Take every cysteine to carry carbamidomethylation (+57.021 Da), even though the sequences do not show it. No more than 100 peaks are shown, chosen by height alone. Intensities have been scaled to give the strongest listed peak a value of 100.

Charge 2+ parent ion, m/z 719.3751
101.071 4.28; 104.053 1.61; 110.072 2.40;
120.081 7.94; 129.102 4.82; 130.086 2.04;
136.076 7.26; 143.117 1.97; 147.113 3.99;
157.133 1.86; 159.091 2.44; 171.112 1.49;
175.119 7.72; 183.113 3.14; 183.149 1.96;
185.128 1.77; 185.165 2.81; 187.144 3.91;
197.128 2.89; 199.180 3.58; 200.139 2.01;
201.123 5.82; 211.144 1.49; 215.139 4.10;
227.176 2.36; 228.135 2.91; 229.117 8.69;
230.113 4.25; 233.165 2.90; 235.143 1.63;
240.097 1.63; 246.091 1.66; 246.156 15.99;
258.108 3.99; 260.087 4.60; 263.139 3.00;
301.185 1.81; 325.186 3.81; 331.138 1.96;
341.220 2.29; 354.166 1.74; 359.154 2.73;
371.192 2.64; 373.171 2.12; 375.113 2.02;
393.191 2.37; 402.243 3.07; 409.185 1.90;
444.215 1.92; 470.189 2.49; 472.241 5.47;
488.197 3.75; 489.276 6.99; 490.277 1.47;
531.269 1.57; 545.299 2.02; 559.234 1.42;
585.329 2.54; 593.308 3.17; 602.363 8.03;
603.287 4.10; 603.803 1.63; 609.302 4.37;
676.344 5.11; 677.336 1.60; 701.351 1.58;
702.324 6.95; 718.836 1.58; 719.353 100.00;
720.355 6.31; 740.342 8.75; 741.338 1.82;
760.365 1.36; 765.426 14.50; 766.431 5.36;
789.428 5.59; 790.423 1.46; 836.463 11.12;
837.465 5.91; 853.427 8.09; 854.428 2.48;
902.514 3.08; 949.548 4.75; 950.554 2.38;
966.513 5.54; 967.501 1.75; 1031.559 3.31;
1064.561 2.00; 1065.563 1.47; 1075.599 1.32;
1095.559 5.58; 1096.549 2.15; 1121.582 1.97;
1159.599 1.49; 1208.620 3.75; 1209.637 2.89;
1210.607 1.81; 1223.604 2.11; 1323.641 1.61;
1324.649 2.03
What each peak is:
m/z 101.071: Q immonium
m/z 104.053: M immonium
m/z 175.119: y_1
m/z 187.144: a_2
m/z 197.128: b_2-H2O
m/z 215.139: b_2
m/z 325.186: b_3-H2O
m/z 359.154: int. TQE
m/z 371.192: int. QEL
m/z 393.191: y_3
m/z 472.241: b_4
m/z 585.329: b_5
m/z 593.308: y_5
m/z 603.803: y_10-NH3 2+
m/z 676.344: y_6-CH4SO
m/z 740.342: y_6
m/z 789.428: y_7-CH4SO
m/z 853.427: y_7
m/z 854.428: y_7 isotope
m/z 902.514: y_8-CH4SO
m/z 966.513: y_8
m/z 1031.559: y_9-CH4SO
m/z 1095.559: y_9
m/z 1223.604: y_10
m/z 1324.649: y_11
Suggested sequence: LTQELLM[Oxidation]SLSMR - uncertain, 55% / LTQELLMSLSM[Oxidation]R - uncertain, 45%
From protein: Uncharacterized protein (PSYICH_LOCUS665, A0A9P0CKB1) | Taxon: Psylliodes chrysocephalus | Neutral mass: 1436.736 Da

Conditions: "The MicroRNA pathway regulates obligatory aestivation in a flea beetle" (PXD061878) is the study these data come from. The biological source of the sample is Psylliodes chrysocephalus. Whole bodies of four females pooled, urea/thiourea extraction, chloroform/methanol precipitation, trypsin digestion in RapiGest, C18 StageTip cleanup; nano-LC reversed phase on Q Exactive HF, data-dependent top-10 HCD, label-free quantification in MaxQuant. The sample: material: whole body, adult females (pool of 4). Protease: trypsin. The peptide ions were fragmented by HCD.